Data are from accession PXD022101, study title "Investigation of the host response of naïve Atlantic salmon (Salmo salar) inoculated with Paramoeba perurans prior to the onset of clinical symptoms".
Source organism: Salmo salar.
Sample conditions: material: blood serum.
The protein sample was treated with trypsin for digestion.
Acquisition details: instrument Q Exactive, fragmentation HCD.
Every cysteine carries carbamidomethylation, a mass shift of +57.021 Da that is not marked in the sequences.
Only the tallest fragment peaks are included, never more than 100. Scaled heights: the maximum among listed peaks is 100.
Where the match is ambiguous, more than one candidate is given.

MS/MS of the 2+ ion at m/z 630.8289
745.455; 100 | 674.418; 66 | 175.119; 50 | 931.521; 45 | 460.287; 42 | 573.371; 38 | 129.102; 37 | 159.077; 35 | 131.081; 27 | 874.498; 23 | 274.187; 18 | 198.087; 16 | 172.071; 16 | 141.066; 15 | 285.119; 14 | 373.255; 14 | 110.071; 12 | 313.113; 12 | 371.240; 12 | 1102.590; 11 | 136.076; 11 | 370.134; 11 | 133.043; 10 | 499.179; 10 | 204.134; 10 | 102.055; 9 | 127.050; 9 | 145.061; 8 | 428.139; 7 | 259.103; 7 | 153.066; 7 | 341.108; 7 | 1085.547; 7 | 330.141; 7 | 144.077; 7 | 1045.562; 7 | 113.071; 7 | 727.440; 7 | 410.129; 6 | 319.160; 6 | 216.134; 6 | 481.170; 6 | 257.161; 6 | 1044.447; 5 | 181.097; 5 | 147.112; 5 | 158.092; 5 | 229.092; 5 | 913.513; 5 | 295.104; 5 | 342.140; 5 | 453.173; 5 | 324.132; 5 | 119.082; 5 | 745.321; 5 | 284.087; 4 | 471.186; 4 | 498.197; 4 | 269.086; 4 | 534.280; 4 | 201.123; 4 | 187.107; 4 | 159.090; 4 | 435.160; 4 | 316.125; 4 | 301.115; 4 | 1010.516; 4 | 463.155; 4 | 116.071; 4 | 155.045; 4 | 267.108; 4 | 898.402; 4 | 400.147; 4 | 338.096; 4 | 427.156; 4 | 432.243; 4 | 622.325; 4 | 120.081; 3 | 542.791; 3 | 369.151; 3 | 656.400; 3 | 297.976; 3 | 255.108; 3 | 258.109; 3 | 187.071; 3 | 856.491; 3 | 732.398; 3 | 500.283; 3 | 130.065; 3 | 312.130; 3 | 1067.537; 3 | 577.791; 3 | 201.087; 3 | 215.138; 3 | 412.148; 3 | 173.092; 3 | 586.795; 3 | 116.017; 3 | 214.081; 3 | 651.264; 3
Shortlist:
1. ASGNGEATLSVVR - 99%
Modifications: none | Chemical formula: C51H89N17O20 | Bond coverage: 11 of 12 | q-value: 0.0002 | Organism: Salmo salar
Peak identities: 102.055 is imm. E | 127.050 is int SG-H2O | 131.081 is a2 | 141.066 is b2-H2O | 144.077 is int GN-CO | 145.061 is int SG | 158.092 is y1-NH3 | 159.077 is b2 | 172.071 is int GN | 173.092 is int AT | 175.119 is y1 | 187.071 is int GE | 187.107 is int SV | 198.087 is b3-H2O | 201.087 is int EA | 201.123 is int LS | 215.138 is int TL | 229.092 is int GNG | 257.161 is y2-NH3 | 258.109 is int GEA | 259.103 is int SGN | 274.187 is y2 | 301.115 is int NGE | 312.130 is b4-H2O | 313.113 is b4-NH3 | 316.125 is int SGNG | 330.141 is b4 | 369.151 is b5-H2O | 370.134 is b5-NH3 | 373.255 is y3 | 460.287 is y4 | 498.197 is b6-H2O | 499.179 is b6-NH3 | 542.791 is y11-H2O^2 | 573.371 is y5 | 586.795 is y12-NH3^2 | 674.418 is y6 | 727.440 is y7-H2O | 745.455 is y7 | 856.491 is y8-H2O | 874.498 is y8 | 913.513 is y9-H2O | 931.521 is y9 | 1045.562 is y10 | 1085.547 is y11-NH3 | 1102.590 is y11